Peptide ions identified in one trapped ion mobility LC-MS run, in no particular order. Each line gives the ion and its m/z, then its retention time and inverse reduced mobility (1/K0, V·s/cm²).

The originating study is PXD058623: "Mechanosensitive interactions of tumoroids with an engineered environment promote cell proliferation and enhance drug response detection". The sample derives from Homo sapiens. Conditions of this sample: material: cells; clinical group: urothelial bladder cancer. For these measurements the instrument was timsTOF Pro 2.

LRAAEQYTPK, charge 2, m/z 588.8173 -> 1/K0 0.917, RT 9.4 min
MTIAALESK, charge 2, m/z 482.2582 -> 1/K0 0.796, RT 23.3 min
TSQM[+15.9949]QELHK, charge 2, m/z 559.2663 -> 1/K0 0.825, RT 5.2 min
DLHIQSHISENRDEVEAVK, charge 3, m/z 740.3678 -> 1/K0 0.930, RT 16.4 min
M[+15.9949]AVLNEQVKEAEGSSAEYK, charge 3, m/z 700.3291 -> 1/K0 0.920, RT 16.9 min
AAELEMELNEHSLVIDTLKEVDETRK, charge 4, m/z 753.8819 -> 1/K0 0.948, RT 36.5 min
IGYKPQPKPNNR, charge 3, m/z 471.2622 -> 1/K0 0.813, RT 6.6 min
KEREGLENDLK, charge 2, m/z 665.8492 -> 1/K0 0.903, RT 9.0 min
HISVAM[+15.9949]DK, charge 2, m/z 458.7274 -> 1/K0 0.773, RT 6.4 min
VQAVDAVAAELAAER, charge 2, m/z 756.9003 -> 1/K0 1.080, RT 33.2 min
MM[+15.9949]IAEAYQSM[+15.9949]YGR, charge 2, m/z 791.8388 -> 1/K0 0.993, RT 21.8 min
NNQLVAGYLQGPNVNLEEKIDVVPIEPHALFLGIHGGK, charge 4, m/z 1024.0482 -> 1/K0 1.154, RT 39.1 min
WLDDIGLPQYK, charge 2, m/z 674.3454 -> 1/K0 0.954, RT 35.4 min
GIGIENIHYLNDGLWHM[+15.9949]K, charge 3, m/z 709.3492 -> 1/K0 0.942, RT 32.4 min
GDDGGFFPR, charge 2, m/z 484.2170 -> 1/K0 0.792, RT 23.3 min
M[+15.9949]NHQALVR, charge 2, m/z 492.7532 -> 1/K0 0.796, RT 6.4 min
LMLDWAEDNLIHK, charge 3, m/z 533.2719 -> 1/K0 0.794, RT 35.4 min
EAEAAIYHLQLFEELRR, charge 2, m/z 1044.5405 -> 1/K0 1.232, RT 34.7 min
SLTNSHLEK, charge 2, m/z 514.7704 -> 1/K0 0.843, RT 7.7 min
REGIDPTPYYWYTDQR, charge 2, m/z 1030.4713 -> 1/K0 1.127, RT 29.5 min
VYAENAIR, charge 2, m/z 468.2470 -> 1/K0 0.816, RT 12.5 min
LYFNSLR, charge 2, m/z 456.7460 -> 1/K0 0.790, RT 25.7 min
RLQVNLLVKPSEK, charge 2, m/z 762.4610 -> 1/K0 1.014, RT 20.8 min
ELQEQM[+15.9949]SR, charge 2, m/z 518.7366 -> 1/K0 0.791, RT 6.0 min
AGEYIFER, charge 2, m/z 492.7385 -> 1/K0 0.810, RT 22.6 min
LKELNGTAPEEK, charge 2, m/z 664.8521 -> 1/K0 0.932, RT 9.5 min
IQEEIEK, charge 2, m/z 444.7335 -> 1/K0 0.783, RT 10.5 min
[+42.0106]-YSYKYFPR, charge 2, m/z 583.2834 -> 1/K0 0.863, RT 17.1 min
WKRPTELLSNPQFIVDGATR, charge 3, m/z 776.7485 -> 1/K0 0.915, RT 32.1 min
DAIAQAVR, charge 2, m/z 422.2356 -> 1/K0 0.762, RT 13.0 min
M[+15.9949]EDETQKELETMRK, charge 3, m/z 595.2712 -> 1/K0 0.826, RT 12.3 min
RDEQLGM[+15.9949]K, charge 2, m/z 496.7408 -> 1/K0 0.786, RT 5.2 min
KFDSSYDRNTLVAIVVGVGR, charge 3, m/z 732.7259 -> 1/K0 0.979, RT 35.8 min
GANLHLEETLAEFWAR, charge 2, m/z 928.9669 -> 1/K0 1.119, RT 39.8 min
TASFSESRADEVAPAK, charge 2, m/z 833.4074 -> 1/K0 1.074, RT 12.4 min
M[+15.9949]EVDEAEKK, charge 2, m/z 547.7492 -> 1/K0 0.831, RT 5.0 min
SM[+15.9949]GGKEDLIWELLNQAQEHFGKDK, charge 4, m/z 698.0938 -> 1/K0 0.873, RT 41.4 min
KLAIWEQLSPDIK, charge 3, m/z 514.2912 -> 1/K0 0.778, RT 33.3 min
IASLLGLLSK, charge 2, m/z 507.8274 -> 1/K0 0.834, RT 39.8 min
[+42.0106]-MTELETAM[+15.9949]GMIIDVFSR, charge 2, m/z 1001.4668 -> 1/K0 1.219, RT 42.5 min
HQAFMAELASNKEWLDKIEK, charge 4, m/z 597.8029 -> 1/K0 0.855, RT 32.5 min
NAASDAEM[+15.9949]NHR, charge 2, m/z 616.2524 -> 1/K0 0.870, RT 5.2 min
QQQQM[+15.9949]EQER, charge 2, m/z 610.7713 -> 1/K0 0.879, RT 4.2 min
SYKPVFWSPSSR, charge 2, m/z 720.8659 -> 1/K0 0.942, RT 24.3 min
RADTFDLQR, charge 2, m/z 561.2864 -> 1/K0 0.854, RT 14.2 min
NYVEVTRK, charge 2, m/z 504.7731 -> 1/K0 0.825, RT 8.3 min
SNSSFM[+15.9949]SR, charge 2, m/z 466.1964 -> 1/K0 0.760, RT 6.6 min
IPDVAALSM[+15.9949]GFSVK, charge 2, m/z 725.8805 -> 1/K0 0.974, RT 35.5 min
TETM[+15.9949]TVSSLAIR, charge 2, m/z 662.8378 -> 1/K0 0.926, RT 21.0 min